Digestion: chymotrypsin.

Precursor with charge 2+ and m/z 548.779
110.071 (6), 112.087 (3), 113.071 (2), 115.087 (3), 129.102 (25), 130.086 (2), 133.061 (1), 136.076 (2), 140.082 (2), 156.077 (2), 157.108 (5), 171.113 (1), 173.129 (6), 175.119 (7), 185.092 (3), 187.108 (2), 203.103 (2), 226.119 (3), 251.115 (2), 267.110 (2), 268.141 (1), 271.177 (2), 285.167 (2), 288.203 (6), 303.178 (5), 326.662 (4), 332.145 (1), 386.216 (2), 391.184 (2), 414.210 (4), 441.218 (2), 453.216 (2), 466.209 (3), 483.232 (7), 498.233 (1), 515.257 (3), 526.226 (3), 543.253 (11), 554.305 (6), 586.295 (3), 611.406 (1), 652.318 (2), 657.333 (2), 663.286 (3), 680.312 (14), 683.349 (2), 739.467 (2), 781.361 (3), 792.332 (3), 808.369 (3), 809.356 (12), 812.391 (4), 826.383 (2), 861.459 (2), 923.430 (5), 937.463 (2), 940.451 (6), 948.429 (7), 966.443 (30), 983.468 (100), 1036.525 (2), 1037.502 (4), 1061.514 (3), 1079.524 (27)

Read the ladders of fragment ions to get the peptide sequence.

Precursor m/z 548.779, charge 2+, neutral mass 1095.543 Da.

y ladder from the C-terminus, baseline water + proton = 19.018:
y2 288.203: +269.185 = possibly L/I + R (order not shown)
y4 554.305: +266.102 = possibly E + H (order not shown)
y5 683.349: +129.044 = E
y6 812.391: +129.042 = E
y7 940.451: +128.060 = Q
Spacing between the final y ion and MH+: 156.10 = R

Reading the b ions from the N-terminus, with a proton (1.007) as the start:
b2 285.167: +284.160 = possibly Q + R (order not shown)
b3 414.210: +129.043 = E
b4 543.253: +129.043 = E
b5 680.312: +137.059 = H
b6 809.356: +129.044 = E
MH+ minus water minus the last b ion: 269.18 = possibly L/I + R (order not shown)

From these steps alone: RQEEHE[gap 269.185].

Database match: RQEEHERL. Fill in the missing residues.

- RL: calculated 269.185, observed 269.185
Calculated mass 1095.542 Da; observed 1095.543 Da.

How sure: almost certain, 99%
Peak annotations:
  110.071 imm. H
  112.087 imm. R-17
  268.141 b2-17
  271.177 y2-17
  285.167 b2
  288.203 y2
  332.145 b5-17^2
  386.216 a3
  414.210 b3
  483.232 b7^2
  515.257 a4
  526.226 b4-17
  543.253 b4
  554.305 y4
  652.318 a5
  663.286 b5-17
  680.312 b5
  683.349 y5
  781.361 a6
  792.332 b6-17
  809.356 b6
  812.391 y6
  923.430 y7-17
  940.451 y7
  948.429 b7-17